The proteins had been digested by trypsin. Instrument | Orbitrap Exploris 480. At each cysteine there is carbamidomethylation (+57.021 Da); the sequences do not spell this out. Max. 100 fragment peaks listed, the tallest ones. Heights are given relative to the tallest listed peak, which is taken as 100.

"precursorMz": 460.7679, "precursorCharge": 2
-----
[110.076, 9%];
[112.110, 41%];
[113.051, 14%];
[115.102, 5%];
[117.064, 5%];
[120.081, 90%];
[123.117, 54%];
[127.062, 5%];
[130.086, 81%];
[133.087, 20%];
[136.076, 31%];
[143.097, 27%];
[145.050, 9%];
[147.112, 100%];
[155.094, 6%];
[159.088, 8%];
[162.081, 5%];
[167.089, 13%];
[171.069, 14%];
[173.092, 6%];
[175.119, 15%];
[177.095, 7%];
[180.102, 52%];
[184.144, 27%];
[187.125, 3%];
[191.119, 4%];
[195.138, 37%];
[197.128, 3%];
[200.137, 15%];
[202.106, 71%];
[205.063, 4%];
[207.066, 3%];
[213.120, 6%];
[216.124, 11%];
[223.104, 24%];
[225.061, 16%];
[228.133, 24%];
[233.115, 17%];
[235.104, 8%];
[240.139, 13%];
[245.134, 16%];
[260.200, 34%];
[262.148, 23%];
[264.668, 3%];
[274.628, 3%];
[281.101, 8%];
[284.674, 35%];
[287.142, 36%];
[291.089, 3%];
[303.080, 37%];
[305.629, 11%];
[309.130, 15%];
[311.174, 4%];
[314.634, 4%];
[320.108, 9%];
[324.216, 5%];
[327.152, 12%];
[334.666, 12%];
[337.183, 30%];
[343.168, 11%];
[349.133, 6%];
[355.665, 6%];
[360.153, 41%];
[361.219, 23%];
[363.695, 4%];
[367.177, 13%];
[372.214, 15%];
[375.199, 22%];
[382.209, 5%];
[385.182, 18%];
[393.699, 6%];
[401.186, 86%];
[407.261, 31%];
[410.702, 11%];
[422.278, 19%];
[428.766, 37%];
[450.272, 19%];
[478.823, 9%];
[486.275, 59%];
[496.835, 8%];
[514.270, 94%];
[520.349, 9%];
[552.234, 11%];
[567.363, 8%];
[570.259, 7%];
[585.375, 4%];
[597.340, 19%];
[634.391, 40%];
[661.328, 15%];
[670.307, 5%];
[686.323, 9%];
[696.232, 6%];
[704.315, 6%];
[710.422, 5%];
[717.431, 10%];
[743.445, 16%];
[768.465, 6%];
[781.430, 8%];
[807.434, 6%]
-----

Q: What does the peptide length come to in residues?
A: Residues: 7.

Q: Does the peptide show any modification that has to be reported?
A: Yes. Reportable: an acetaldehyde adduct on the N-terminus and oxidation on M2.

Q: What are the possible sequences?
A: [+26.0157]-LM[+15.9949]NIFLK (prob. 0.90)

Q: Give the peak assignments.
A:
112.110,a1
120.081,immonium F
130.086,y1-NH3
147.112,y1
260.200,y2
287.142,b2
401.186,b3
407.261,y3
428.766,parent-CH4SO^2+
450.272,b4-CH4SO
486.275,a4
514.270,b4
520.349,y4
597.340,b5-CH4SO
634.391,y5
710.422,b6-CH4SO
717.431,y6-CH4SO
781.430,y6

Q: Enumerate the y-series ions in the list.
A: y1, y2, y3, y4, y5 and y6.